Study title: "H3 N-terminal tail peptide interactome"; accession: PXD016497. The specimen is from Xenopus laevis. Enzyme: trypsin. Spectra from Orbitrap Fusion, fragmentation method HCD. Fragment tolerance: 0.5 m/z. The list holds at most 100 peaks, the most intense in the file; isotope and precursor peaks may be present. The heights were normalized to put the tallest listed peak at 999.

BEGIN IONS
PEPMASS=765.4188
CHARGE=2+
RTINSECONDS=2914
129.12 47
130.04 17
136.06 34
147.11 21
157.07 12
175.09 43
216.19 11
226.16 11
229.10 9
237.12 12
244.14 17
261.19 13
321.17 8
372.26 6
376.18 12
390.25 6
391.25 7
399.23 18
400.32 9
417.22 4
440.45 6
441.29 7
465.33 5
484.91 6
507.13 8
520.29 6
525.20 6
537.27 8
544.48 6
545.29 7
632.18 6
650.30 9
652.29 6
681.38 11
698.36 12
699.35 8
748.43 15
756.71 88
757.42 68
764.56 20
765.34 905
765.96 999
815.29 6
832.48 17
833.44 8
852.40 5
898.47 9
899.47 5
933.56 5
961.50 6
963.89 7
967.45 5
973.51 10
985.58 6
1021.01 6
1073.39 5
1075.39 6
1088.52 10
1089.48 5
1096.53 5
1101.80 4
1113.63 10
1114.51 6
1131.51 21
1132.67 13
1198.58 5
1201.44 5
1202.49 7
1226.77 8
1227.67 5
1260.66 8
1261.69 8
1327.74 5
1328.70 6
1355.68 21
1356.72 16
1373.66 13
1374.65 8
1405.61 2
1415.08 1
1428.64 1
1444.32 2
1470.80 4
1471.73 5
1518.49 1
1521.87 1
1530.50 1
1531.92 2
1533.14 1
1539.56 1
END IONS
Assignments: 175.09 y1 +R, 417.22 y3 +LE, 545.29 y4 +Q, 632.18 y5 +S, 832.48 y7 +SL, 961.50 y8 +E, 1131.51 y10 +GL, 1260.66 y11 +E, 1373.66 y12 +I, 399.23 b3 +RIE, 698.36 b6 +GLE, 898.47 b8 +SL, 985.58 b9 +S, 1113.63 b10 +Q, 1226.77 b11 +L, 1355.68 b12 +E, 157.07 y1-H2O, 681.38 b6-NH3, 967.45 b9-H2O, 1096.53 b10-NH3, 129.12 a1, 1198.58 a11, 1327.74 a12, 756.71 prec-H2O++, 833.44 y7 isotope, 899.47 b8 isotope, 1132.67 y10 isotope, 1227.67 b11 isotope, 1374.65 y12 isotope
Candidate peptides: {"RIEGLESLSQLER": "99%"}
Mods: none; Precursor error: +1.4 ppm; Explained intensity: 15%; Bond coverage: 10 of 12; From protein: Protein phosphatase 1 regulatory subunit 7 (ppp1r7.L, A0A974CW24); Residues: 177-189; Measured neutral mass: 1528.823 Da